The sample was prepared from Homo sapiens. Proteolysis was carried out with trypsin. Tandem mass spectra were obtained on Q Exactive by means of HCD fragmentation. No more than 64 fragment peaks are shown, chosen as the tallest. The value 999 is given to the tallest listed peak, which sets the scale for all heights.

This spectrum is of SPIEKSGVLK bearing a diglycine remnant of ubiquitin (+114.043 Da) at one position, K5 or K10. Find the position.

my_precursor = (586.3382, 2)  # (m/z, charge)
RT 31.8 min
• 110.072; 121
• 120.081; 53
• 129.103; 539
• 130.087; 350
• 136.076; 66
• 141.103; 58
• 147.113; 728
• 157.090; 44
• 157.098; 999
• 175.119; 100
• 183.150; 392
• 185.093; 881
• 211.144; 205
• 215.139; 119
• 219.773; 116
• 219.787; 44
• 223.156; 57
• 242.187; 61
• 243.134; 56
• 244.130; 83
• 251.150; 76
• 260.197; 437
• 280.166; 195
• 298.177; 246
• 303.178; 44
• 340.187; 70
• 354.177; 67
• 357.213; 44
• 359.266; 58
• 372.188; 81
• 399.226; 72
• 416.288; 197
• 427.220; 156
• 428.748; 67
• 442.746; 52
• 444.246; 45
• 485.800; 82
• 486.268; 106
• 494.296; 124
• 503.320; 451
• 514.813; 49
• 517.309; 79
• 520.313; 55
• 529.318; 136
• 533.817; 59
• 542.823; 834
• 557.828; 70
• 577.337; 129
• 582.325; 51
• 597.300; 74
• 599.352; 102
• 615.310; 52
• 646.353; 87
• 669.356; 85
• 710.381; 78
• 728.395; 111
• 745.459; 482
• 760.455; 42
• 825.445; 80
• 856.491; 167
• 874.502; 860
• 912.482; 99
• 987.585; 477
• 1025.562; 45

y1 at 147.113, y2 at 260.197 and y5 at 503.320 can be matched with the modification on K5, but not with it on K10. The peptide is SPIEK[GG]SGVLK; the site is K5.

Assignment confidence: near certain
Peak labels: 147.11 = y1 | 260.20 = y2 | 359.27 = y3 | 416.29 = y4 | 503.32 = y5 | 745.46 = y6 | 874.50 = y7 | 987.59 = y8 | 494.30 = y8++ | 542.82 = y9++ | 185.09 = b2 | 298.18 = b3 | 427.22 = b4 | 669.36 = b5 | 912.48 = b8 | 1025.56 = b9 | 129.10 = y1-H2O | 130.09 = y1-NH3 | 242.19 = y2-H2O | 856.49 = y7-H2O | 428.75 = y7-H2O++ | 533.82 = y9-H2O++ | 280.17 = b3-H2O | 157.10 = a2 | 399.23 = a4 | 577.34 = prec-H2O++ | 183.15 = internal-PI-CO | 211.14 = internal-PI | 215.14 = internal-IE-CO | 243.13 = internal-IE | 244.13 = internal-SGV | 340.19 = internal-PIE | 354.18 = internal-EK[GG]-H2O | 357.21 = internal-SGVL | 372.19 = internal-EK[GG] | 486.27 = internal-K[GG]SGV | 582.33 = internal-PIEK[GG]